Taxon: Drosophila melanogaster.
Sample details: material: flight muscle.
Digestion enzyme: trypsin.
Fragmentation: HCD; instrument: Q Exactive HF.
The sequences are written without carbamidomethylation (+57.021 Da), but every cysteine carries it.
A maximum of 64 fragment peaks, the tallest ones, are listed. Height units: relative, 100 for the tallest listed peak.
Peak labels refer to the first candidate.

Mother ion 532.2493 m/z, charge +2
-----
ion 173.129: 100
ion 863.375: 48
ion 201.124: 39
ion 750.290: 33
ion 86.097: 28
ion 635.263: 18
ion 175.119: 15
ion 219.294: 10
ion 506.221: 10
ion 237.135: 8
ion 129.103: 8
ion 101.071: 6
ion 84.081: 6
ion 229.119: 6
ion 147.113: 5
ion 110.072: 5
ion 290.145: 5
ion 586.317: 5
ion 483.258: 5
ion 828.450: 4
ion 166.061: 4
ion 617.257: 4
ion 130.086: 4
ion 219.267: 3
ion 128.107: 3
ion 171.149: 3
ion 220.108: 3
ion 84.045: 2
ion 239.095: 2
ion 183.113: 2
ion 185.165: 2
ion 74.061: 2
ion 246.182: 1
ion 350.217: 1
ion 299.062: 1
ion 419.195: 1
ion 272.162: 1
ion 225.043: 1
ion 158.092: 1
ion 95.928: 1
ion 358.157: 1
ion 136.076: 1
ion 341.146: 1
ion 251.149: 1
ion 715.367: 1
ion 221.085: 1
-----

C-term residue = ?
That is arginine (R).

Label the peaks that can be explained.
a(1) 74.06
immonium E-H2O 84.05
immonium L/I 86.10
y(1)-NH3 158.09
a(2) 173.13
y(1) 175.12
b(2)-H2O 183.11
b(2) 201.12
int(ID) 229.12
y(2) 290.15
y(4) 506.22
y(5)-H2O 617.26
y(5) 635.26
y(6) 750.29
y(7) 863.38

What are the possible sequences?
- TVIDESEDR, near certain
Likely also present: VHIEPNEVK [z=2] - y(1) 147.11, b(2) 237.14, y(2) 246.18, b(3) 350.22, y(5) 586.32, y(6) 715.37, y(7) 828.45